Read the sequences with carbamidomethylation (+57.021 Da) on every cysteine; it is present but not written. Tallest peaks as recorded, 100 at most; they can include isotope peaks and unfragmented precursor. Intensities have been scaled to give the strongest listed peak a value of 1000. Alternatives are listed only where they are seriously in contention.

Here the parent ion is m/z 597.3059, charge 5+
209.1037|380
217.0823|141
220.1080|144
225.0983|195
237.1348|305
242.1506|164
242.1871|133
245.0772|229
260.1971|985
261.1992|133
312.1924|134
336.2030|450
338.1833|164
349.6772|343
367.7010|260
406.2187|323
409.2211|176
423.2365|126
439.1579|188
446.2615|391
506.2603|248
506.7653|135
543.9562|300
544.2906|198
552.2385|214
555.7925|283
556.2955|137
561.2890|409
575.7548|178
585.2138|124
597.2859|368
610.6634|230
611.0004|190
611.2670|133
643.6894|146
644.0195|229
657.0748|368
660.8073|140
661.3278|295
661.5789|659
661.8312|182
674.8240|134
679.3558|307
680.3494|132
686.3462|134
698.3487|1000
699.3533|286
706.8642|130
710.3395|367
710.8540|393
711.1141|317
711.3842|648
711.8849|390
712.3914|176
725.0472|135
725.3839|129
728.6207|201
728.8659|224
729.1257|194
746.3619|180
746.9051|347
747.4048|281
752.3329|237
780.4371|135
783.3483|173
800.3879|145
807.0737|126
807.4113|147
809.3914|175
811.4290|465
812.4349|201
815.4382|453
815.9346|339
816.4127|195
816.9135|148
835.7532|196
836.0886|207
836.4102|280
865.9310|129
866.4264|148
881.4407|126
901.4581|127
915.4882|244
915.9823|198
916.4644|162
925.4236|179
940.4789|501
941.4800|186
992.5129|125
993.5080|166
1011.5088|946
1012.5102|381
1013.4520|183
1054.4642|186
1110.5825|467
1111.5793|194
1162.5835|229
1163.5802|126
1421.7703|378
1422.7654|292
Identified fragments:
260.1971 y2
446.2615 y4
561.2890 y5
698.3487 y6
349.6772 y6(2+)
811.4290 y7
406.2187 y7(2+)
940.4789 y8
1011.5088 y9
506.2603 y9(2+)
1110.5825 y10
555.7925 y10(2+)
1421.7703 y13
711.3842 y13(2+)
746.9051 y14(2+)
815.4382 y15(2+)
543.9562 y15(3+)
915.4882 y17(2+)
610.6634 y17(3+)
643.6894 y18(3+)
725.0472 y20(3+)
835.7532 y24(3+)
881.4407 y25(3+)
242.1506 b3
679.3558 b8
925.4236 b10
1054.4642 b11
242.1871 y2-18
680.3494 y6-18
993.5080 y9-18
209.1037 internal HA
217.0823 internal DE-28
225.0983 internal HS
237.1348 internal VH
245.0772 internal DE
312.1924 internal PTI
336.2030 internal VVH
338.1833 internal SLH
409.2211 internal SLHA
423.2365 internal VVHS
439.1579 internal HDGE
261.1992 y2 isotope
506.7653 y9(2+) isotope
544.2906 y15(3+) isotope
556.2955 y10(2+) isotope
611.0004 y17(3+) isotope
644.0195 y18(3+) isotope
699.3533 y6 isotope
711.8849 y13(2+) isotope
712.3914 y13(2+) 2nd isotope
725.3839 y20(3+) isotope
747.4048 y14(2+) isotope
812.4349 y7 isotope
815.9346 y15(2+) isotope
836.0886 y24(3+) isotope
915.9823 y17(2+) isotope
941.4800 y8 isotope
1012.5102 y9 isotope
1111.5793 y10 isotope
1422.7654 y13 isotope
First choice: AAVVHSGGMDEVSLHAPTIVAELHDGEIK
Confidence in the match: 99%
Next best: -
Calculated monoisotopic mass: 2981.4917 Da
Precursor mass error: +0.5 ppm
Explained intensity: 68%
Bonds covered: 19 of 28
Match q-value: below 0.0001
Protein: Bifunctional protein TrpGD (trpGD, P00904)
Observed mass: 2981.493 Da

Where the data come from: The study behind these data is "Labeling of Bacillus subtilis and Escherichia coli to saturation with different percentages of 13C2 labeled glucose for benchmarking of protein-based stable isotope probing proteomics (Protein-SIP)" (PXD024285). The study covers Escherichia coli and Bacillus subtilis subsp. subtilis 6051-HGW. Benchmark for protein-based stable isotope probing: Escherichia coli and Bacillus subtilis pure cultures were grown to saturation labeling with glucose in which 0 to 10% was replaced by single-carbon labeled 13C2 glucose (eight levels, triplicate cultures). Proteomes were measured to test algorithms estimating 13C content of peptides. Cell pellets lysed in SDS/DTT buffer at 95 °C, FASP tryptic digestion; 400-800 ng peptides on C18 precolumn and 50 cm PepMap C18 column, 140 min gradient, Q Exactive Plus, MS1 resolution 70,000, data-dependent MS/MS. Experimental condition: strain: K12; material: cells; medium: M9 minimal medium with glucose; treatment: glucose-2-13C labeling; dose: 0% 13C2 glucose (natural abundance). Protein cleavage by trypsin. Run on Q Exactive Plus, fragmented with HCD.